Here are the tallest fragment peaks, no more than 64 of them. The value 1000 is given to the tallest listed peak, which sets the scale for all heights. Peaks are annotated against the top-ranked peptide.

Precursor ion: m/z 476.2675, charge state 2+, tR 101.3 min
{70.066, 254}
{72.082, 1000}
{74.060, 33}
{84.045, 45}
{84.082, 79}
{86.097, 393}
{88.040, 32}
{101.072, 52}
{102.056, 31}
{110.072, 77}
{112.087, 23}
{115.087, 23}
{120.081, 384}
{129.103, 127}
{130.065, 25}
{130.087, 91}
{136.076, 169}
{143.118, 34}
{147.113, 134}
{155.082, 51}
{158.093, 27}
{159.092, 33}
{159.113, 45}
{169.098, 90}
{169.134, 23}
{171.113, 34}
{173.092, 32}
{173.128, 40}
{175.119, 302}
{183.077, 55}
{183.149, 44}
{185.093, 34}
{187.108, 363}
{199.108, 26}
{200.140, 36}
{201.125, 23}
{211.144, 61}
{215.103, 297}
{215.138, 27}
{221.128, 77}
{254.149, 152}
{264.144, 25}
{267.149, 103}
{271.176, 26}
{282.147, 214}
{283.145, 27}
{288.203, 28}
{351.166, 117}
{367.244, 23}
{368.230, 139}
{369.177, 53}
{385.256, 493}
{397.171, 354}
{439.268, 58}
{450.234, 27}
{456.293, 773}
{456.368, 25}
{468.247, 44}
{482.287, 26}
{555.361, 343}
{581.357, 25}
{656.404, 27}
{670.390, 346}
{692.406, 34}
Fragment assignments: 175.119 = y1 +R, 288.203 = y2 +L, 385.256 = y3 +P, 456.293 = y4 +A, 555.361 = y5 +V, 670.390 = y6 +D, 183.077 = b2 +(-17.03)-QA, 282.147 = b3 +V, 397.171 = b4 +D, 158.093 = y1-17, 271.176 = y2-17, 367.244 = y3-18, 368.230 = y3-17, 439.268 = y4-17, 84.045 = a1, 155.082 = a2, 254.149 = a3, 369.177 = a4, 143.118 = internal-AV-28, 169.098 = internal-AP, 171.113 = internal-AV, 183.149 = internal-PL-28, 187.108 = internal-VD-28, 211.144 = internal-PL, 215.103 = internal-VD, 70.066 = Imm-P, 72.082 = Imm-V, 86.097 = Imm-L/I, 88.040 = Imm-D, 101.072 = Imm-Q, 112.087 = Imm-R-17
Likeliest peptide: (-17.03)-QAVDVAPLR
Certainty: 0.99
Modified residues: cyclisation to pyroglutamate on the N-terminus
Chemical formula: C42H70N12O13
Calculated mass: 950.5185 Da
Cleavages seen: 7 of 8
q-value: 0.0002
Observed mass: 950.520 Da

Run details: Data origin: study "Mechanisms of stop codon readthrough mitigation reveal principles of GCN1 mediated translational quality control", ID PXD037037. The study covers Caenorhabditis elegans and Homo sapiens. The digestion used trypsin. Tandem mass spectra were obtained on Q Exactive HF by means of HCD fragmentation.